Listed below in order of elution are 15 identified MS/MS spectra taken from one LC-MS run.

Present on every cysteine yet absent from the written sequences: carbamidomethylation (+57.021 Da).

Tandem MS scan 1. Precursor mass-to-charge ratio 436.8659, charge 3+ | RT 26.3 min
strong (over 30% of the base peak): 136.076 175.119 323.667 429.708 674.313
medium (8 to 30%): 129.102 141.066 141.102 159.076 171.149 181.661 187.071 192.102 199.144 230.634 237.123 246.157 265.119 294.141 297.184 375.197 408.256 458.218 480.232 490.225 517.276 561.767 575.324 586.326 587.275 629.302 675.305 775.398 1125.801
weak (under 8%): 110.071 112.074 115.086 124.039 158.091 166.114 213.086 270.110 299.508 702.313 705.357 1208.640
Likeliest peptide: GEYTPDGEERR (99%)
Annotated peaks: 136.076: imm(Y); 158.091: y1-17; 159.076: a2; 166.114: y2^2+; 175.119: y1; 187.071: b2; 213.086: int(PD); 230.634: y3^2+; 237.123: int(YT-28); 265.119: int(YT); 270.110: int(PDG); 323.667: y5^2+; 429.708: y7^2+; 480.232: y8^2+; 561.767: y9^2+; 629.302: y5-17
Further peaks fit a co-eluting peptide: VVSPDEAR, charge 2, m/z 436.73; its peaks: 199.144: b2; 246.157: y2; 375.197: y3; 490.225: y4; 587.275: y5; 674.313: y6

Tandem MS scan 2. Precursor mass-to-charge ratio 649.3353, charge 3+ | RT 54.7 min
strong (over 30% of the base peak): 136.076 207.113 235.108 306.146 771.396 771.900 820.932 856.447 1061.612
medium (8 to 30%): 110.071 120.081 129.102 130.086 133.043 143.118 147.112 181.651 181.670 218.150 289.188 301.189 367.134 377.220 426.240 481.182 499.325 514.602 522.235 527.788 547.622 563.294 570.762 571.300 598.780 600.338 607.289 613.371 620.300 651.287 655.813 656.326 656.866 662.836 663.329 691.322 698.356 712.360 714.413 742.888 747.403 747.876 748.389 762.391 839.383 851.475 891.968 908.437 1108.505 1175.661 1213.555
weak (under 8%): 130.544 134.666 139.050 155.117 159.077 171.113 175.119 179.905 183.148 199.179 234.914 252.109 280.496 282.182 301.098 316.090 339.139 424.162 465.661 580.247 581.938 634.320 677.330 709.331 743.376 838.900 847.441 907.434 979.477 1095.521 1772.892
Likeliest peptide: YAAVGGDHNPIHTNPIAAK (99%)
Annotated peaks: 110.071: imm(H); 129.102: y1-18; 130.086: y1-17; 136.076: imm(Y); 143.118: int(AV-28); 147.112: y1; 171.113: int(AV); 207.113: a2; 218.150: y2; 235.108: b2; 252.109: int(HN); 282.182: int(PIA); 289.188: y3; 306.146: b3; 367.134: int(DHN); 426.240: y8^2+; 499.325: y5; 547.622: y16^3+; 563.294: int(PIHTN); 571.300: y17^3+; 613.371: y6; 656.866: y12^2+; 714.413: y7; 742.888: y14^2+; 762.391: y15-18^2+; 771.396: y15^2+; 771.900: y15^2+ M+1; 820.932: y16^2+; 847.441: y17-18^2+; 851.475: y8; 856.447: y17^2+; 891.968: y18^2+; 1061.612: y10; 1095.521: b11; 1175.661: y11

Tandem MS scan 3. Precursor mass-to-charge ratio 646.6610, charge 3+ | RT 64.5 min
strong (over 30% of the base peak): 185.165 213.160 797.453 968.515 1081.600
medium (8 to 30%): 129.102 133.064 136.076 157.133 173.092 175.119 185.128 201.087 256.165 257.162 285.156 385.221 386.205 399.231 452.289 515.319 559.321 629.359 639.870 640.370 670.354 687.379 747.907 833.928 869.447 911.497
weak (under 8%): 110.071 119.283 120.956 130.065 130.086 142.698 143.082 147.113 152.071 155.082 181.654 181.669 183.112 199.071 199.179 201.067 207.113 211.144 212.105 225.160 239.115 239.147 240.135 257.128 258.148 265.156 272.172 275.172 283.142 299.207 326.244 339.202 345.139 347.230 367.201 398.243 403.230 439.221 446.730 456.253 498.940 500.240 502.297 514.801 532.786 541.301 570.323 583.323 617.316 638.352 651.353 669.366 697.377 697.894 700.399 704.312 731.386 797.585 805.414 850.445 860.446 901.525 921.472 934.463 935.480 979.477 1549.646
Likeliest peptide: AEAGDTDIHALLPESSRR (90%)
Annotated peaks: 110.071: imm(H); 173.092: a2; 175.119: y1; 201.087: b2; 514.801: y9^2+; 583.323: y10^2+; 639.870: y11^2+; 640.370: y11^2+ M+1; 697.377: y12^2+; 731.386: y6; 747.907: y13^2+; 805.414: y14^2+; 833.928: y15^2+; 860.446: y16-18^2+; 869.447: y16^2+
Further peaks fit a co-eluting peptide: LVLGNPANPATVK, charge 2, m/z 647.38; its peaks: 147.113: y1; 213.160: b2; 326.244: b3; 347.230: y3; 515.319: y5; 629.359: y6; 700.399: y7; 797.453: y8; 911.497: y9; 968.515: y10; 1081.600: y11

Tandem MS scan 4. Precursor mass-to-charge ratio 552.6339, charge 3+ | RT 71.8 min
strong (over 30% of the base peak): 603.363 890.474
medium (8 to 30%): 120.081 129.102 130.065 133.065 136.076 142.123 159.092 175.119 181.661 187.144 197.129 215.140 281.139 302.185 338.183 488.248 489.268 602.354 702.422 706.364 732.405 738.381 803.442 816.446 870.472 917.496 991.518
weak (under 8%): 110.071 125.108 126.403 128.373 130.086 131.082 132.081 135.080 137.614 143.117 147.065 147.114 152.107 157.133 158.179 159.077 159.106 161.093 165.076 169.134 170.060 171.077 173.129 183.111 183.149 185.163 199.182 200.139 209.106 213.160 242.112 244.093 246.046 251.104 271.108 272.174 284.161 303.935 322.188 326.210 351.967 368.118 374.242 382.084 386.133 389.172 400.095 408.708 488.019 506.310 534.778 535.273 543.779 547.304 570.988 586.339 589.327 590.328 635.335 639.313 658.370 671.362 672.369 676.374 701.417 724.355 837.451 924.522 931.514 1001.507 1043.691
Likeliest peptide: AHAVGAQAIVVSVDYR (90%)
Annotated peaks: 110.071: imm(H); 136.076: imm(Y); 175.119: y1; 209.106: b2; 338.183: y2; 602.354: b13^2+; 635.335: b7; 639.313: y5; 706.364: b8; 738.381: y6; 837.451: y7
Further peaks fit a co-eluting peptide: LTSAEPALFR, charge 2, m/z 552.81; its peaks: 215.140: b2; 322.188: y2; 506.310: y4; 603.363: y5; 732.405: y6; 803.442: y7; 890.474: y8

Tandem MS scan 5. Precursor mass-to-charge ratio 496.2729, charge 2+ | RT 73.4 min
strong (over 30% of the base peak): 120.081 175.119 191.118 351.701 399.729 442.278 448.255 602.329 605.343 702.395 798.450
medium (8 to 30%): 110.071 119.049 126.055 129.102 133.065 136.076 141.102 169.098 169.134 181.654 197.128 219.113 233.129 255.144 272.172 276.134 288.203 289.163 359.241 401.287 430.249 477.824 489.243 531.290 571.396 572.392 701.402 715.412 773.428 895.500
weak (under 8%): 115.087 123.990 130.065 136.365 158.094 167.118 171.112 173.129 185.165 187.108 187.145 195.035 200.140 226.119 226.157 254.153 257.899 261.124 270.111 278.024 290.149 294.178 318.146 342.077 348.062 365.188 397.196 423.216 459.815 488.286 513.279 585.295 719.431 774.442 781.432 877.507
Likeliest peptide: AFAPYGLPR (99%)
Annotated peaks: 120.081: imm(F); 136.076: imm(Y); 158.094: y1-17; 175.119: y1; 191.118: a2; 219.113: b2; 255.144: y2-17; 272.172: y2; 290.149: b3; 318.146: int(PYG); 351.701: y6^2+; 442.278: y4; 605.343: y5; 702.395: y6; 773.428: y7

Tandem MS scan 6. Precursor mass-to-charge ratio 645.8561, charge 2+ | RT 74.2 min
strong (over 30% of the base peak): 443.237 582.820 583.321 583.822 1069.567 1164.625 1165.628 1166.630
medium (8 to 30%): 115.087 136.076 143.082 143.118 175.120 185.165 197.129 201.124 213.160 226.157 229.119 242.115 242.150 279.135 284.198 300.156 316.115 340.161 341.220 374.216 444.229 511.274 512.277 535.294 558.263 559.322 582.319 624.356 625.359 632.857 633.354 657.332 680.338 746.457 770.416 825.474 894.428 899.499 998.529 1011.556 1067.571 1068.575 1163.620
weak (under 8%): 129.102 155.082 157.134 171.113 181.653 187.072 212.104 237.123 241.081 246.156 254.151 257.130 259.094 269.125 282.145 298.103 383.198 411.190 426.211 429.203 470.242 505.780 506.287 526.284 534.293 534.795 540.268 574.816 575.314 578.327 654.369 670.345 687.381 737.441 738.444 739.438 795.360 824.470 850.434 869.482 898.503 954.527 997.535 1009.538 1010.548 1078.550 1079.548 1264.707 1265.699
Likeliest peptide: LVAIVDPTGSYR (90%)
Annotated peaks: 136.076: imm(Y); 175.120: y1; 185.165: a2; 213.160: b2; 284.198: b3; 680.338: y6; 795.360: y7; 894.428: y8; 1078.550: y10; 1079.548: y10 M+1

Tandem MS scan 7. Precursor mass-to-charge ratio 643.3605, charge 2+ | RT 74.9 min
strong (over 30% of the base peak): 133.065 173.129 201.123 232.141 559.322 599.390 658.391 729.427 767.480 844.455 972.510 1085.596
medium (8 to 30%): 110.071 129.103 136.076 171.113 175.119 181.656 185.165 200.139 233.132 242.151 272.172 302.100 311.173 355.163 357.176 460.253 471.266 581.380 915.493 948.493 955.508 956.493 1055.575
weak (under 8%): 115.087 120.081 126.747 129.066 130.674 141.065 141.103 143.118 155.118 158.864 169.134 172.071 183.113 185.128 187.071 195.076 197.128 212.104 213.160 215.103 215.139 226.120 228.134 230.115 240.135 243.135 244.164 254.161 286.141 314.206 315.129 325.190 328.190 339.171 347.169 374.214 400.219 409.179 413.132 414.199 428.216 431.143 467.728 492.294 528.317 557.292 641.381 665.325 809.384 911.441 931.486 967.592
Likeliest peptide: TVLGADAVVIDGR (99%)
Annotated peaks: 129.066: int(GA); 143.118: int(LG-28); 171.113: int(LG); 173.129: a2; 175.119: y1; 183.113: b2-18; 185.165: int(VL-28); 187.071: int(AD); 201.123: b2; 213.160: int(VL); 232.141: y2; 242.151: int(LGA); 286.141: int(DAV); 314.206: b3; 315.129: int(GADA); 328.190: int(VID); 347.169: y3; 357.176: int(LGAD); 460.253: y4; 557.292: b6; 559.322: y5; 658.391: y6; 729.427: y7; 844.455: y8; 915.493: y9; 972.510: y10; 1085.596: y11

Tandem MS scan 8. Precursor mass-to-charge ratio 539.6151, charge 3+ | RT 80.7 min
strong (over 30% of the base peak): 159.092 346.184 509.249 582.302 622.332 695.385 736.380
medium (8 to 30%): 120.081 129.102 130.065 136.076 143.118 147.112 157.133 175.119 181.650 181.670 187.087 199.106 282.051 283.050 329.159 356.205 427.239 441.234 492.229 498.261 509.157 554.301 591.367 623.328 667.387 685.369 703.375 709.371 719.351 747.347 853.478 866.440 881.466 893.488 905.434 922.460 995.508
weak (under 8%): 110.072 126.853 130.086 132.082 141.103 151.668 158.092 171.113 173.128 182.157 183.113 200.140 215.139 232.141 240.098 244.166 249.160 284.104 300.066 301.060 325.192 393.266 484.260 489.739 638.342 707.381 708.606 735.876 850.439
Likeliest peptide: AQRPELWNLYNGR (99%)
Annotated peaks: 136.076: imm(Y); 158.092: y1-17; 159.092: imm(W); 175.119: y1; 232.141: y2; 329.159: y3-17; 346.184: y3; 356.205: b3; 441.234: b7^2+; 498.261: b8^2+; 509.249: y4; 582.302: b5; 622.332: y5; 667.387: a6; 695.385: b6; 709.371: y11^2+; 719.351: y6-17; 736.380: y6; 881.466: b7; 905.434: y7-17; 922.460: y7; 995.508: b8

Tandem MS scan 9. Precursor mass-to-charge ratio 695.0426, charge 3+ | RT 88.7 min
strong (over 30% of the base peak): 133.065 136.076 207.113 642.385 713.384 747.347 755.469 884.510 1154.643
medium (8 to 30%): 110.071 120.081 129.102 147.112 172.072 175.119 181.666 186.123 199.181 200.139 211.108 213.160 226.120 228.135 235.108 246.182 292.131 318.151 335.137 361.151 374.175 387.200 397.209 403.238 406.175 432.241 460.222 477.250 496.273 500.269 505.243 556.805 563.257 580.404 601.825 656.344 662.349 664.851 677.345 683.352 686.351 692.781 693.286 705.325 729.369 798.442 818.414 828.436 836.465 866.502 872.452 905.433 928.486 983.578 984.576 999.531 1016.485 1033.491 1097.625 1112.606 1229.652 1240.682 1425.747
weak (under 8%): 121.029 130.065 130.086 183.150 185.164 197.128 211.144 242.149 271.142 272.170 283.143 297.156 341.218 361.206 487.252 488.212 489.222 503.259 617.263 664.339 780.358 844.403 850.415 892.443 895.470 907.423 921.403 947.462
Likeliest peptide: VQIM(+15.99)GLPVGSIDKIEPAGDK (90%)
Annotated peaks: 129.102: y1-18; 130.086: y1-17; 147.112: y1; 200.139: a2; 211.108: b2-17; 228.135: b2; 341.218: b3; 487.252: y5; 656.344: y13-17^2+; 664.851: y13^2+; 713.384: y14^2+; 729.369: y7; 798.442: y16^2+; 836.465: b8-18; 928.486: y18^2+; 1229.652: y12; 1425.747: y14
Further peaks fit a co-eluting peptide: AYGNVELPLADVK, charge 2, m/z 694.88; its peaks: 235.108: b2; 246.182: y2; 292.131: b3; 361.206: y3; 406.175: b4; 505.243: b5; 642.385: y6; 755.469: y7; 884.510: y8; 983.578: y9; 1097.625: y10; 1154.643: y11

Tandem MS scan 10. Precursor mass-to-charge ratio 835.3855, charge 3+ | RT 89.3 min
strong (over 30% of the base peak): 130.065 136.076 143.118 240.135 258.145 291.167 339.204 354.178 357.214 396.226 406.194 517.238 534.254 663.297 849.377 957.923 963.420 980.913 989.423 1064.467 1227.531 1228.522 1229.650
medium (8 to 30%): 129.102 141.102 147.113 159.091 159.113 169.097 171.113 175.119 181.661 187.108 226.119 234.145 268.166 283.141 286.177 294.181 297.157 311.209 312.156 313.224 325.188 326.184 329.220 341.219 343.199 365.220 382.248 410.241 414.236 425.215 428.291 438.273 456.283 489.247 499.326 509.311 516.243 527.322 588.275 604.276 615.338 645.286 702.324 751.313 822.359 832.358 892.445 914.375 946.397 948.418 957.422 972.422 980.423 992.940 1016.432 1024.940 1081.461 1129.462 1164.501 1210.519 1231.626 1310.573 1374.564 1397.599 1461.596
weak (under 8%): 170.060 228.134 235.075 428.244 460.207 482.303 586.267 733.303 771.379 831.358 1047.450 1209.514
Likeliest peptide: GISVVAPAGGAYSM(+15.99)YTNWEQDGSK (99%)
Annotated peaks: 129.102: y1-18; 136.076: imm(Y); 141.102: int(AP-28); 143.118: a2; 147.113: y1; 159.091: imm(W); 159.113: int(SV-28); 169.097: int(AP); 171.113: b2; 187.108: int(SV); 226.119: int(PAG); 234.145: y2; 235.075: int(SM(+15.99)); 240.135: b3-18; 258.145: b3; 268.166: int(VAP); 283.141: int(PAGG); 286.177: int(SVV); 291.167: y3; 297.157: int(APAG); 329.220: a4; 339.204: b4-18; 354.178: int(PAGGA); 357.214: b4; 406.194: y4; 428.291: a5; 438.273: b5-18; 456.283: b5; 499.326: a6; 509.311: b6-18; 516.243: y5-18; 527.322: b6; 534.254: y5; 645.286: y6-18; 663.297: y6; 831.358: y7-18; 832.358: y7-17; 849.377: y7; 946.397: y8-17; 957.422: y18-64^2+; 957.923: y18-64^2+ M+1; 963.420: y8; 980.423: y18-18^2+; 980.913: y18-17^2+; 989.423: y18^2+; 992.940: y19-64^2+; 1016.432: y19-17^2+; 1024.940: y19^2+; 1047.450: y9-17; 1064.467: y9; 1209.514: y10-18; 1227.531: y10; 1310.573: y11-64; 1374.564: y11; 1397.599: y12-64; 1461.596: y12

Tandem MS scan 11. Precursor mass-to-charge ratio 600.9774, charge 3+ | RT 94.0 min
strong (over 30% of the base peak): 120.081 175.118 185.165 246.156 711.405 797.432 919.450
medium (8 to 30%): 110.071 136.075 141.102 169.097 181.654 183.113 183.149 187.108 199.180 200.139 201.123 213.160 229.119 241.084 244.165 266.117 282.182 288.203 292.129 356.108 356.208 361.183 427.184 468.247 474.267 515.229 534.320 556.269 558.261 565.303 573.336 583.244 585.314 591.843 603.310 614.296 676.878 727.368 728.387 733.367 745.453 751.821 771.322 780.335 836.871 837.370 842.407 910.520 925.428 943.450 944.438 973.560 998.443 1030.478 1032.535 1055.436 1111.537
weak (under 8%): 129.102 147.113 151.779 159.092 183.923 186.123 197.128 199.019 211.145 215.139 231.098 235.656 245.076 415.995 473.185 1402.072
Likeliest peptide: HFTEVLDTFPGELAPK (99%)
Annotated peaks: 110.071: imm(H); 120.081: imm(F); 129.102: y1-18; 147.113: y1; 244.165: y2; 356.208: y7^2+; 515.229: b4; 585.314: y11-18^2+; 614.296: b5; 711.405: y7; 727.368: b6; 842.407: b7; 925.428: b8-18; 943.450: b8
Further peaks fit a co-eluting peptide: APLWCAVDLR, charge 2, m/z 600.81; its peaks: 169.097: b2; 175.118: y1; 282.182: b3; 288.203: y2; 573.336: y5; 733.367: y6; 919.450: y7; 1032.535: y8

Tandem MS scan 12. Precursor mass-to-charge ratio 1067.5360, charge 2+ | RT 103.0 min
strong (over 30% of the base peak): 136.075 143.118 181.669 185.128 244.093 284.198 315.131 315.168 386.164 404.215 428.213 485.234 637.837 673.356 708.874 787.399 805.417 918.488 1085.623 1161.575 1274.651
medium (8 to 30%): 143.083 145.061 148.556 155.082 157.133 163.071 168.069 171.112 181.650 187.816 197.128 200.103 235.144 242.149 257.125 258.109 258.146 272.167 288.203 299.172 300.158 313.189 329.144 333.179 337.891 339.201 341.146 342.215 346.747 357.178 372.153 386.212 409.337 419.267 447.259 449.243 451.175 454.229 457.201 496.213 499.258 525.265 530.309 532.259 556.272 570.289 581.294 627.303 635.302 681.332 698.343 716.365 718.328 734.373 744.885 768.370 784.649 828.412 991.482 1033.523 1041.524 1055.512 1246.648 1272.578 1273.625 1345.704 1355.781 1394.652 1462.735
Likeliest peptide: LAVYTGEALDQLAAADGAAGLGS (99%)
Annotated peaks: 136.075: imm(Y); 145.061: y2-18; 157.133: a2; 163.071: y2; 185.128: b2; 200.103: int(GAA); 242.149: int(AGL); 244.093: int(ADG); 257.125: int(GAAG); 258.109: int(GEA); 258.146: y3-18; 284.198: b3; 299.172: int(AGLG); 300.158: int(ALD); 313.189: int(QLA); 315.131: int(AADG); 315.168: y4-18; 329.144: int(AAAD); 333.179: y4; 357.178: int(LDQ); 404.215: y5; 419.267: a4; 428.213: int(ALDQ); 447.259: b4; 716.365: b7-18; 718.328: y9; 734.373: b7; 787.399: b8-18; 805.417: b8; 918.488: b9; 1033.523: b10; 1161.575: b11; 1274.651: b12; 1345.704: b13

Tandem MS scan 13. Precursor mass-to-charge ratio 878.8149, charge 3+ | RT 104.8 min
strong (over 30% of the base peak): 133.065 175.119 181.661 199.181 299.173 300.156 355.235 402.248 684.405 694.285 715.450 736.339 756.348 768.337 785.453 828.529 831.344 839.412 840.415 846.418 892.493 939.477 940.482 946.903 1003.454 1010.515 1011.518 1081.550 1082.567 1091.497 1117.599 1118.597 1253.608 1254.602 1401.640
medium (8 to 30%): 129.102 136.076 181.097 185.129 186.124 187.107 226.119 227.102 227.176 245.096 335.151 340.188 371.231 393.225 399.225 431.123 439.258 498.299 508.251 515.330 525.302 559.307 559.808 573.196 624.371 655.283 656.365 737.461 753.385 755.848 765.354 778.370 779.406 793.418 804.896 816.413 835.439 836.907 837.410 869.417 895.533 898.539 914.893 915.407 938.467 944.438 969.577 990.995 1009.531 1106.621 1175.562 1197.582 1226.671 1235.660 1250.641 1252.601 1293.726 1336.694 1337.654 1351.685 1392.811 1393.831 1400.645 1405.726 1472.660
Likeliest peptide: LNALPVVNAGGGM(+15.99)VVADAALTPELVAR (90%)
Annotated peaks: 175.119: y1; 299.173: b3; 393.225: y7^2+; 684.405: y6; 785.453: y7; 898.539: y8; 969.577: y9; 1226.671: y12
Further peaks fit a co-eluting peptide: LLQM(+15.99)GDAAVSLMDAFR, charge 2, m/z 877.43; its peaks: 227.176: b2; 355.235: b3; 508.251: y4; 839.412: y7; 1252.601: y12

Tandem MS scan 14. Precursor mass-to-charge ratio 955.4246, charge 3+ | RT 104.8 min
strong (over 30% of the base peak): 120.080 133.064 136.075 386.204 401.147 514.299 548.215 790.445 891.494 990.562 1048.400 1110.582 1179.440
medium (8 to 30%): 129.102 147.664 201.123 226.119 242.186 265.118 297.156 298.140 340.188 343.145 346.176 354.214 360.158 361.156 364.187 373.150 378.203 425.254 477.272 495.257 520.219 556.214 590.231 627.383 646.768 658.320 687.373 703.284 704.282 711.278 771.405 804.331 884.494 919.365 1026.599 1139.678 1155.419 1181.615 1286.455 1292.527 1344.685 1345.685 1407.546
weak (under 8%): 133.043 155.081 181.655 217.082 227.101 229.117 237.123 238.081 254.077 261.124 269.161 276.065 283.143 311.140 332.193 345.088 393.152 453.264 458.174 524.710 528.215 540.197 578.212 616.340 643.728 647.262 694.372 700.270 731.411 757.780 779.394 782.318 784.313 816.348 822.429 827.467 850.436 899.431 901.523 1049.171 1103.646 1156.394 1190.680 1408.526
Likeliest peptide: GCEHYFTDEM(+15.99)LDCSLVTYLKPGAAA (90%)
Annotated peaks: 120.080: imm(F); 133.043: imm(C(cam)); 136.075: imm(Y); 226.119: int(PGA); 297.156: int(PGAA); 343.145: int(CSL-18); 346.176: int(VTY-18); 354.214: int(KPGA); 361.156: int(CSL); 364.187: int(VTY); 378.203: int(TYL); 386.204: y5; 477.272: int(LVTY); 514.299: y6; 627.383: y7; 643.728: b10^2+; 700.270: b11^2+; 757.780: b12^2+; 790.445: y8; 891.494: y9; 990.562: y10; 1103.646: y11; 1190.680: y12; 1286.455: b10

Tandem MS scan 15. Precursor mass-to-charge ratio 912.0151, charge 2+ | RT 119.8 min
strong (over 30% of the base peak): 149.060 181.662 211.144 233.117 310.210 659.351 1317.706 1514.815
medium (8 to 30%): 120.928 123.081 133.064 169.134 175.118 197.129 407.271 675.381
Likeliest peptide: IPVPVPGFGVWALDSLR (90%)
Annotated peaks: 169.134: int(PV-28); 175.118: y1; 197.129: int(PV); 211.144: b2; 310.210: b3; 407.271: b4; 659.351: y12^2+; 1317.706: y12

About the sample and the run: Species of origin: Mycobacterium tuberculosis H37Rv. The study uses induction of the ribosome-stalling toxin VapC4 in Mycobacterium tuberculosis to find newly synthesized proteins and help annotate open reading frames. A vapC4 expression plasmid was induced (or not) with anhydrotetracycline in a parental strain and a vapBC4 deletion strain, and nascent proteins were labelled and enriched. The digesting enzyme was trypsin. For these measurements the instrument was Orbitrap Eclipse.